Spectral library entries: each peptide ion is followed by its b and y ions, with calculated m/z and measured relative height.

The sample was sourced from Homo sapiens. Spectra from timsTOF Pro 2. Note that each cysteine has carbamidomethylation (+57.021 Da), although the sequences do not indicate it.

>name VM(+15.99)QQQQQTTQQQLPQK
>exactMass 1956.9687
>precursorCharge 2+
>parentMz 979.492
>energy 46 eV
mass/charge | intensity | ion
----- | ----- | -----
372.224 | 65 | y3
485.308 | 61 | y4
613.367 | 58 | y5
631.287 | 65 | b5
741.425 | 47 | y6
759.345 | 54 | b6
869.484 | 98 | y7
887.404 | 100 | b7
970.532 | 46 | y8
988.452 | 65 | b8
1071.579 | 25 | y9
1199.638 | 68 | y10
1217.558 | 65 | b10
1327.696 | 73 | y11
1345.616 | 65 | b11
1455.755 | 50 | y12
1473.675 | 25 | b12
1583.814 | 62 | y13
1586.759 | 27 | b13

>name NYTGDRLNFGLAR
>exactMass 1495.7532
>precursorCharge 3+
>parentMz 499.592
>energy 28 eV
mass/charge | intensity | ion
----- | ----- | -----
278.114 | 22 | b2
359.240 | 39 | y3
416.262 | 30 | y4
473.783 | 29 | y8 2+
531.296 | 77 | y9 2+
559.807 | 46 | y10 2+
563.330 | 29 | y5
610.331 | 100 | y11 2+
626.309 | 76 | b11 2+
677.373 | 12 | y6
691.862 | 57 | y12 2+
820.395 | 33 | b7

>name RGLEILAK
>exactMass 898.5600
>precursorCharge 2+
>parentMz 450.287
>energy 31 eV
mass/charge | intensity | ion
----- | ----- | -----
456.257 | 53 | b4
569.341 | 62 | b5
682.425 | 100 | b6
686.445 | 44 | y6
753.462 | 23 | b7

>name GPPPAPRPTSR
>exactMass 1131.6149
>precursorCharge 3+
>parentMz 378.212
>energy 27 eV
mass/charge | intensity | ion
----- | ----- | -----
349.187 | 83 | b4
392.725 | 100 | y7 2+
441.251 | 77 | y8 2+
460.251 | 38 | y4
489.778 | 95 | y9 2+
538.304 | 62 | y10 2+
784.442 | 46 | y7
881.495 | 79 | y8

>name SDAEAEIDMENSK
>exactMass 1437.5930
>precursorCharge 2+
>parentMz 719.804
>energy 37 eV
mass/charge | intensity | ion
----- | ----- | -----
274.103 | 19 | b3
348.188 | 31 | y3
403.146 | 35 | b4
474.183 | 95 | b5
477.230 | 48 | y4
603.226 | 53 | b6
608.271 | 32 | y5
723.298 | 100 | y6
836.382 | 47 | y7
962.377 | 5 | b9
965.424 | 38 | y8
1036.462 | 51 | y9
1165.504 | 48 | y10
1236.541 | 24 | y11
1351.568 | 42 | y12

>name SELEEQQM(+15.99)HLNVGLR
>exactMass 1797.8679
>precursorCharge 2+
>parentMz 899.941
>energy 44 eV
mass/charge | intensity | ion
----- | ----- | -----
288.203 | 60 | y2
345.224 | 100 | y3
444.293 | 77 | y4
558.336 | 36 | y5
588.251 | 63 | b5
671.420 | 98 | y6
808.479 | 89 | y7
844.368 | 59 | b7
955.514 | 51 | y8
1083.573 | 45 | y9
1128.463 | 36 | b9
1211.631 | 50 | y10
1340.674 | 30 | y11

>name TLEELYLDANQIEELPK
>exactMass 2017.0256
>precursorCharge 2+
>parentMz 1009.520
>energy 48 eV
mass/charge | intensity | ion
----- | ----- | -----
244.166 | 100 | y2
344.182 | 40 | b3
357.250 | 51 | y3
473.224 | 65 | b4
486.292 | 43 | y4
586.308 | 49 | b5
615.335 | 44 | y5
728.419 | 28 | y6
749.372 | 31 | b6
856.477 | 5 | y7
862.456 | 44 | b7
970.520 | 42 | y8
977.483 | 31 | b8
1041.557 | 43 | y9
1048.520 | 38 | b9
1156.584 | 33 | y10
1269.668 | 44 | y11
1290.621 | 5 | b11
1403.705 | 13 | b12
1432.732 | 24 | y12
1545.816 | 23 | y13
1661.791 | 32 | b14

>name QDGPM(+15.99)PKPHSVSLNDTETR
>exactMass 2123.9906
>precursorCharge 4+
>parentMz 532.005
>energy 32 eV
mass/charge | intensity | ion
----- | ----- | -----
276.167 | 70 | y2
368.167 | 58 | y6 2+
405.209 | 83 | y3
502.735 | 99 | b9 2+
506.257 | 100 | y4
517.759 | 84 | y9 2+
546.251 | 78 | b10 2+
595.785 | 86 | b11 2+
621.284 | 71 | y5
678.331 | 50 | y12 2+
735.327 | 34 | y6
770.350 | 55 | b7
848.411 | 38 | y7
935.443 | 50 | y8
1004.462 | 56 | b9
1034.511 | 65 | y9
1121.543 | 41 | y10
1258.602 | 50 | y11
1355.655 | 41 | y12